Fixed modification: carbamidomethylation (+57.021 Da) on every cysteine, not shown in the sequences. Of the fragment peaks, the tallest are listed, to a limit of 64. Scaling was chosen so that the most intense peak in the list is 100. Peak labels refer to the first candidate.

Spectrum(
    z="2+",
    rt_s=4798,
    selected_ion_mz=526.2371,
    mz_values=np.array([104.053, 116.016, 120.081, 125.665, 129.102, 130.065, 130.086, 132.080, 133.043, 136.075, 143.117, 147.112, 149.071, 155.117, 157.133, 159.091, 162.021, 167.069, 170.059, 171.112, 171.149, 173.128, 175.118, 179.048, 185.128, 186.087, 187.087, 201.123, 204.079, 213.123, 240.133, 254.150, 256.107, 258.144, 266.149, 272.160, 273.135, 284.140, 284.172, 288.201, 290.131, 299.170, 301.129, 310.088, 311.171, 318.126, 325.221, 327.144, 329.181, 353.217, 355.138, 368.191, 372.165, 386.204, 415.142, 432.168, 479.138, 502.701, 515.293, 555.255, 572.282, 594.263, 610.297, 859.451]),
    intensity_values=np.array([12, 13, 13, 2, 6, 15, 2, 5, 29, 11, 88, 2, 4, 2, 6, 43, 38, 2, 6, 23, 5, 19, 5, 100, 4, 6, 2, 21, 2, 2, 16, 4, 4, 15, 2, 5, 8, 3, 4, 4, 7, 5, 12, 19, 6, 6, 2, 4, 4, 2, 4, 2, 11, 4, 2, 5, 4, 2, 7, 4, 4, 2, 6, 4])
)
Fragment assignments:
- y1 +C, 179.048
- y2 +M, 310.088
- b2 +GI, 171.112
- b3 +S, 258.144
- b3-H2O, 240.133
- b4-H2O, 353.217
- a2, 143.117
- int(LA-CO), 157.133
- int(IS-CO), 173.128
- int(LA), 185.128
- int(AN), 186.087
- int(IS), 201.123
- int(SLA-H2O), 254.150
- int(SLA), 272.160
- int(NW-CO), 273.135
- int(WM-CO), 290.131
- int(LAN), 299.170
- int(NW), 301.129
- int(WM), 318.126
- int(ANW), 372.165
- int(SLAN), 386.204
- int(NWM), 432.168
- immonium M, 104.053
- immonium C(cam), 133.043
- immonium W, 159.091
Matches:
1. GISLANWMC 90%
PTMs: only the fixed ones; Calculated mass: 1050.4627 Da; Mass error: -2.9 ppm; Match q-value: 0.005; Source protein: Lysozyme C (LYZ, P61626); Specificity: one end was not made by the enzyme; Stretches of unproven order: G1-I2, L4-W7

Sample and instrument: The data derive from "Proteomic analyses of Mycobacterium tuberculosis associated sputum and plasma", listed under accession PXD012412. The study covers Mycobacterium tuberculosis and Homo sapiens. The sample: extract: FASP tryptic digest. Digest: trypsin. The measurements used Q Exactive as the mass spectrometer and HCD for fragmentation.